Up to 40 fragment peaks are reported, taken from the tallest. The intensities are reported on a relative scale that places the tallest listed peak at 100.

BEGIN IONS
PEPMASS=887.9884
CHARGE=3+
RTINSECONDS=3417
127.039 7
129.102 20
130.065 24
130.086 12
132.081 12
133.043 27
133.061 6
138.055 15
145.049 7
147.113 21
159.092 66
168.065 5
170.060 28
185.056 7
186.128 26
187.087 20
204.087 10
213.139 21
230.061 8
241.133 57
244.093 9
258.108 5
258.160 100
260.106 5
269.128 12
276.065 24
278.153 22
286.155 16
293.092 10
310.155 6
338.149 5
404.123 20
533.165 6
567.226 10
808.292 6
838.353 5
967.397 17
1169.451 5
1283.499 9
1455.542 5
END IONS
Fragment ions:
129.10 → y1-H2O
130.09 → y1-NH3
133.04 → immonium C(cam)
147.11 → y1
159.09 → immonium W
244.09 → DQ internal
258.11 → QE internal
258.16 → a2
260.11 → VC[Carbamidomethyl] internal
276.07 → C[Carbamidomethyl]D internal
278.15 → y2
286.16 → b2
404.12 → C[Carbamidomethyl]DQ internal
533.17 → C[Carbamidomethyl]DQE internal
567.23 → y4
808.29 → y13(2+)
838.35 → y6
967.40 → y7
1169.45 → y9
1283.50 → y10
1455.54 → y12
Leading candidate: WVC[Carbamidomethyl]DQENDC[Carbamidomethyl]GDNSDERDC[Carbamidomethyl]EMK - 0.99
Modified residues: carbamidomethylation on C3, carbamidomethylation on C9 and carbamidomethylation on C18
Elemental formula: C101H152N32O45S4
Precursor error: -1.4 ppm
Cleavages seen: 10 of 20
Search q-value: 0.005
Stretches of unproven order: W1-V2, C3-D8, G10-D11, S13-D14, R16-D17, C18-E19

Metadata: Sample organism: Mus musculus. Sample conditions: material: kidney. Peptides were generated by digestion with trypsin. Instrument = LTQ Orbitrap Velos.